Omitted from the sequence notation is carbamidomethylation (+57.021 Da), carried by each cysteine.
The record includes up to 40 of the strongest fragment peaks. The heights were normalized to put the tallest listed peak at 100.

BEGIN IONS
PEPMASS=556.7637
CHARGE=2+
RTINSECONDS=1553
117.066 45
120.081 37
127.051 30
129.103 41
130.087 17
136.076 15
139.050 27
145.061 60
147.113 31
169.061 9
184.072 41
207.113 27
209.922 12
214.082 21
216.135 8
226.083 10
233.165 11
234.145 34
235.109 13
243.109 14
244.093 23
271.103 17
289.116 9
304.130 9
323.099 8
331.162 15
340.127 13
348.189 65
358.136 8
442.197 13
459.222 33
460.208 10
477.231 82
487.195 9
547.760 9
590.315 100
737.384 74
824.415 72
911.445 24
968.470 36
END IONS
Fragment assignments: 147.11: y1, 234.15: y2, 348.19: y3, 477.23: y4, 590.32: y5, 737.38: y6, 824.42: y7, 911.45: y8, 968.47: y9, 145.06: b2, 289.12: b4, 129.10: y1-H2O, 130.09: y1-NH3, 216.14: y2-H2O, 331.16: y3-NH3, 459.22: y4-H2O, 460.21: y4-NH3, 127.05: b2-H2O, 184.07: b3-H2O, 271.10: b4-H2O, 358.14: b5-H2O, 117.07: a2, 547.76: precursor-H2O(2+), 207.11: internal SF-CO, 226.08: internal EN-H2O, 235.11: internal SF, 244.09: internal EN, 120.08: immonium F
Assignment: GSGSSFIENSK (secure)
Matched intensity: 86%
From protein: L-lactate oxidase (CD630_12630, Q18BC8)
Observed mass: 1111.513 Da

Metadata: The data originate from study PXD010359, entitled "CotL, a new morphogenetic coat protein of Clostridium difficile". The sample was prepared from Clostridioides difficile 630. The protease here was trypsin. The instrument in this experiment was Q Exactive HF; ions were fragmented by HCD.